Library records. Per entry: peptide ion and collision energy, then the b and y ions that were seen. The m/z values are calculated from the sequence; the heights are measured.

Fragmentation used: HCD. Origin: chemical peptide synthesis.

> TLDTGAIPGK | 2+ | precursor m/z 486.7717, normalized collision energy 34
147.1128 12 y1+
204.1343 12 y2+
215.1390 15 b2+
301.1870 100 y3+
330.1660 4 b3+
414.2711 5 y4+
542.3297 5 y6+
643.3774 7 y7+
758.4043 16 y8+

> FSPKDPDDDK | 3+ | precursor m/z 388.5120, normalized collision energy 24
147.1128 6 y1+
235.1077 22 b2+
262.1397 23 y2+
288.1448 1 b5++
295.1268 4 y5++
377.1667 8 y3+
416.6878 11 y7++
465.2142 100 y8++
492.1936 3 y4+
508.7302 35 y9++
575.2824 1 b5+
589.2464 37 y5+
704.2733 23 y6+
832.3683 10 y7+

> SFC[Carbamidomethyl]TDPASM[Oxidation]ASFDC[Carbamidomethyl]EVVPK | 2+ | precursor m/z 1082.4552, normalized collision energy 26
147.1128 2 y1+
235.1077 6 b2+
244.1656 100 y2+
343.2340 26 y3+
395.1384 24 b3+
442.3024 3 y4+
496.1860 7 b4+
571.3450 2 y5+
611.2130 32 b5+
731.3756 10 y6+
777.3524 75 y14++
779.3029 15 b7+
834.8658 6 y15++
846.4026 11 y7+
866.3349 7 b8+
965.4050 28 y17++
993.4710 10 y8+
1013.3703 9 b9+
1080.5031 22 y9+
1084.4073 10 b10+
1151.5402 19 y10+
1298.5756 11 y11+
1318.5078 6 b12+
1385.6075 16 y12+
1456.6447 3 y13+
1553.6974 37 y14+
1668.7244 6 y15+
1920.7449 3 b17+

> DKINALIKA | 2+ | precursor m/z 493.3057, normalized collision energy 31
218.1499 100 y2+
244.1292 60 b2+
331.2340 25 y3+
357.2133 24 b3+
435.7922 37 y8++
444.3181 10 y4+
448.7818 9 b8++
515.3552 12 y5+
542.2933 13 b5+
629.3981 48 y6+
655.3774 34 b6+
742.4822 77 y7+
768.4614 53 b7+

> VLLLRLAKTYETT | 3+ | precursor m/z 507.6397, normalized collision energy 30
120.0655 16 y1+
213.1598 24 b2+
221.1132 10 y2+
326.2438 2 b3+
350.1558 2 y3+
541.7957 1 y9++
598.3377 11 y10++
650.9030 2 b11++
654.8797 100 y11++
701.4268 2 b12++
711.4218 46 y12++
742.3618 1 y6+
779.5502 5 b7+

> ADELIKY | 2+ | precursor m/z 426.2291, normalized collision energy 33
182.0812 22 y1+
187.0713 58 b2+
310.1761 100 y2+
316.1139 33 b3+
423.2602 21 y3+
429.1980 10 b4+
536.3442 11 y4+
665.3868 14 y5+
780.4138 10 y6+

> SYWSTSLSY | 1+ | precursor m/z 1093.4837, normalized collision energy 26
251.1026 28 b2+
269.1132 30 y2+
382.1973 10 y3+
437.1819 100 b3+
524.2140 63 b4+
570.2770 30 y5+
625.2617 16 b5+
657.3090 31 y6+
712.2937 58 b6+
825.3777 49 b7+
843.3883 61 y7+
912.4098 78 b8+

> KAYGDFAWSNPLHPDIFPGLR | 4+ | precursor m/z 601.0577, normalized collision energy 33
175.1190 17 y1+
200.1394 4 b2+
221.6423 10 y4++
288.2030 7 y2+
295.1765 2 y5++
345.2245 3 y3+
363.2027 5 b3+
377.1819 5 b7++
420.2242 3 b4+
421.2399 2 y11+++
442.2773 38 y4+
457.7584 16 y8++
470.2216 2 b8++
526.2878 37 y9++
535.2511 36 b5+
550.2913 6 y14+++
582.8298 2 y10++
589.3456 10 y5+
631.3562 66 y11++
682.3195 49 b6+
688.3777 26 y12++
702.4297 19 y6+
731.8937 71 y13++
744.3569 1 b13++
753.3566 72 b7+
817.4567 7 y7+
824.9333 33 y14++
850.3968 2 b15++
860.4519 4 y15++
906.9388 1 b16++
914.5094 100 y8+
939.4359 6 b8+
1026.4680 1 b9+
1051.5684 16 y9+
1164.6523 2 y10+
1261.7052 2 y11+